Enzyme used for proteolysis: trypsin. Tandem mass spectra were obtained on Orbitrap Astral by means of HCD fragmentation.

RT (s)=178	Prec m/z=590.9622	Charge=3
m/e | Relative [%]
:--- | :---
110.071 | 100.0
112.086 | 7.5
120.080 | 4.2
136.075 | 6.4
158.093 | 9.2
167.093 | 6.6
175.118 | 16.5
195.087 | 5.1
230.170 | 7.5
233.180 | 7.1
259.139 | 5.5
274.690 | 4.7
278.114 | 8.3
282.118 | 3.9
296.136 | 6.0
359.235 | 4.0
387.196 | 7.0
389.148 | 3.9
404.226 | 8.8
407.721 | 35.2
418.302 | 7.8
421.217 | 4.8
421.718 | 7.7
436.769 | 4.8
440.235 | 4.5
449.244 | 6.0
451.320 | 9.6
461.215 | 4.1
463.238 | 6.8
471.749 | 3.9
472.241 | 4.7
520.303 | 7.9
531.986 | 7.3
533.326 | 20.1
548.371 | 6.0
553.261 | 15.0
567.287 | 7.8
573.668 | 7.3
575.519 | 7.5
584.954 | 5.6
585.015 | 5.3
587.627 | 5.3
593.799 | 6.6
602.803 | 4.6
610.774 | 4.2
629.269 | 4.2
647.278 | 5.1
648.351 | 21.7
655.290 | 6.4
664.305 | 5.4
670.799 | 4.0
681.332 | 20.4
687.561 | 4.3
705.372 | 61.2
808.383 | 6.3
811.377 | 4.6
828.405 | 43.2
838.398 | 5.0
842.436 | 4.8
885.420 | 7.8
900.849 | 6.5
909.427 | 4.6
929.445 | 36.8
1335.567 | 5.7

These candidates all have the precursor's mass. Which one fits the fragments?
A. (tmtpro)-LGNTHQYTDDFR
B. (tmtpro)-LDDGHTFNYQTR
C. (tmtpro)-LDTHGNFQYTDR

B
b and y ions matched to peaks: 2 for A, 14 for B and 4 for C.

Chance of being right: 0.99
Fragment annotation: 175.12 -> y1; 404.23 -> y3; 567.29 -> y4; 681.33 -> y5; 828.41 -> y6; 929.45 -> y7; 418.30 -> b1; 533.33 -> b2; 648.35 -> b3; 705.37 -> b4; 842.44 -> b5; 421.72 -> b5++; 472.24 -> b6++; 602.80 -> b8++; 158.09 -> y1-NH3; 259.14 -> y2-NH3; 387.20 -> y3-NH3; 664.31 -> y5-NH3; 811.38 -> y6-NH3; 553.26 -> y9-H2O++; 610.77 -> y10-H2O++; 1335.57 -> y11-H2O; 463.24 -> b6-H2O++; 593.80 -> b8-H2O++; 584.95 -> prec-H2O+++; 167.09 -> GH-CO internal; 195.09 -> GH internal; 278.11 -> NY internal; 296.14 -> GHT internal; 110.07 -> immonium H; 112.09 -> immonium R-NH3; 120.08 -> immonium F; 136.08 -> immonium Y